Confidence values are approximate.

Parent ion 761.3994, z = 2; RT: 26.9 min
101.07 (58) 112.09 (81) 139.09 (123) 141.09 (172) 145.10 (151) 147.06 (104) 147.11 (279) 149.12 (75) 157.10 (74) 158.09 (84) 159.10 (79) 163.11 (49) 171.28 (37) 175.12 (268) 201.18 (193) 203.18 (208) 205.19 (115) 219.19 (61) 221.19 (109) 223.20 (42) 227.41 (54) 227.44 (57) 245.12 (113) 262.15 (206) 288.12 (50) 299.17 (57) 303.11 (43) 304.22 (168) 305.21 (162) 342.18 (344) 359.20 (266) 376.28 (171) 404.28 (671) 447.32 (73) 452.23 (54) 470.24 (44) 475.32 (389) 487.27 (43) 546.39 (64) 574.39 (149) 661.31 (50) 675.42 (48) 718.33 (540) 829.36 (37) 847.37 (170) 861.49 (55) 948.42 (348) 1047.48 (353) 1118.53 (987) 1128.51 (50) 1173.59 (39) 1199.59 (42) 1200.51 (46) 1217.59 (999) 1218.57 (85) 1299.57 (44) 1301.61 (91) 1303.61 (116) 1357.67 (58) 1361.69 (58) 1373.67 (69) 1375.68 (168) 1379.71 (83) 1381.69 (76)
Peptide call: [iTRAQ8plex]-VAVTEGC[Propionamide]QPSR, 0.90
Mods: an iTRAQ 8-plex tag on the N-terminus and propionamide on C7
Theoretical neutral mass: 1520.7924 Da
Mass error: -5.3 ppm
Matched intensity: 56%
Taxon: Capra hircus
Annotation:
  101.07 imm(Q)
  112.09 imm(R-NH3)
  158.09 y1-NH3+
  175.12 y1+
  245.12 y2-NH3+
  262.15 y2+
  288.12 int TEG
  303.11 int C[Propionamide]Q
  342.18 y3-NH3+
  359.20 y3+
  376.28 a1+
  404.28 b1+
  447.32 a2+
  470.24 y4-NH3+
  475.32 b2+
  487.27 y4+
  546.39 a3+
  574.39 b3+
  661.31 y5+
  718.33 y6+
  829.36 y7-H2O+
  847.37 y7+
  861.49 b6+
  948.42 y8+
  1047.48 y9+
  1118.53 y10+

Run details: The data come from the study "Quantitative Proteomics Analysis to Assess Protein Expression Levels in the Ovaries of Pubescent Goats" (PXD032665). Sample origin: Capra hircus. Protein cleavage by trypsin. Source instrument: Q Exactive HF.